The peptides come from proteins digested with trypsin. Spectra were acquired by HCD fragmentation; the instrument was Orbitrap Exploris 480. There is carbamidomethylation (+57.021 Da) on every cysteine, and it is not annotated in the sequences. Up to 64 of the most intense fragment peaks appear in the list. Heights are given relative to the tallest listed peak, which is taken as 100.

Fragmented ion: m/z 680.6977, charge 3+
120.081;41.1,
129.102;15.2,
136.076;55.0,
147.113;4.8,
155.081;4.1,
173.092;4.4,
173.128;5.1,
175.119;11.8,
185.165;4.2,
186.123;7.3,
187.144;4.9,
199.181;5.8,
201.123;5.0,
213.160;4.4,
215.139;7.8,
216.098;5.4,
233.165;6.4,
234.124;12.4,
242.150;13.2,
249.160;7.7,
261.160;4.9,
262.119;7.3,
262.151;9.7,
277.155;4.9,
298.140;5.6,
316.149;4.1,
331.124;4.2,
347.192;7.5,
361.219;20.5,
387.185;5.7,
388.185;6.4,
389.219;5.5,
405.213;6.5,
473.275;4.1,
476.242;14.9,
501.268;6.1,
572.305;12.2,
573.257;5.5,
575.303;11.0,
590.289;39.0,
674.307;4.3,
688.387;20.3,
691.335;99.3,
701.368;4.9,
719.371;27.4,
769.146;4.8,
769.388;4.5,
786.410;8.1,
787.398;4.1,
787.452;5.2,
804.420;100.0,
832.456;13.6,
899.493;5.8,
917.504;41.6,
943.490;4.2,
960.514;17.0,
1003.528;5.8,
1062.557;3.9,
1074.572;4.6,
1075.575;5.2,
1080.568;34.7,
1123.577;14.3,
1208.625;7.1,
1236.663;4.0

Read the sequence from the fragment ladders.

Precursor m/z = 680.6977, charge = 3+, neutral mass = 2039.071 Da.

y-ion ladder, read starting at the C-terminus, from H2O plus a proton (19.018):
y1 175.119: +156.101 = R
y2 262.151: +87.032 = S
y3 361.219: +99.068 = V
y4 476.242: +115.023 = D
y5 590.289: +114.047 = N
y6 691.335: +101.046 = T
y7 804.420: +113.085 = L/I
y8 917.504: +113.084 = L/I
y9 1080.568: +163.064 = Y
y10 1208.625: +128.057 = Q
MH+ - last y ion: 831.45 = an open gap

Take a proton (1.007) as the start and read the b series from the N-terminus:
b2 186.123: +185.116 = a gap (could be G + K, in either order)
b4 388.185: +202.062 = a gap (could be A + M, or D + S, in either order)
b5 501.268: +113.083 = L/I
b6 572.305: +71.037 = A
b7 719.371: +147.066 = F
b8 832.456: +113.085 = L/I
b9 960.514: +128.058 = Q
b10 1123.577: +163.063 = Y
b11 1236.663: +113.086 = L/I

Combined: <gap 185.116><gap 202.062>LAFLQYLLTNDVSR. These steps give only the mass of each gap. L stands for leucine or isoleucine, which have the same mass.

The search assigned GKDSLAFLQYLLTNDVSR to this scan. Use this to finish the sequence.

185.116 Da is GK, whose residues add up to 185.116.
202.062 Da is DS, whose residues add up to 202.059.
The whole peptide comes to 2039.069 Da, against 2039.071 measured.

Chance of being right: 99%
Marked peaks: y1 = 175.119, y2 = 262.151, y3 = 361.219, y4 = 476.242, y5 = 590.289, y6 = 691.335, y7 = 804.420, y8 = 917.504, y9 = 1080.568, y10 = 1208.625, b2 = 186.123, b4 = 388.185, b5 = 501.268, b6 = 572.305, b7 = 719.371, b8 = 832.456, b9 = 960.514, b10 = 1123.577, b11 = 1236.663, y5-NH3 = 573.257, y6-NH3 = 674.307, y7-H2O = 786.410, y7-NH3 = 787.398, y8-H2O = 899.493, y9-H2O = 1062.557, b7-H2O = 701.368, b9-NH3 = 943.490, a5 = 473.275, int. SL-CO = 173.128, int. LT-CO = 187.144, int. SL = 201.123, int. LT = 215.139, int. TN = 216.098, int. FL-CO = 233.165, int. LQ = 242.150, int. YL-CO = 249.160, int. FL = 261.160, int. YL = 277.155, int. DSL-H2O = 298.140, int. DSL = 316.149, int. TND = 331.124, int. DSLA = 387.185, int. FLQ = 389.219, int. LQY = 405.213, imm. F = 120.081, imm. Y = 136.076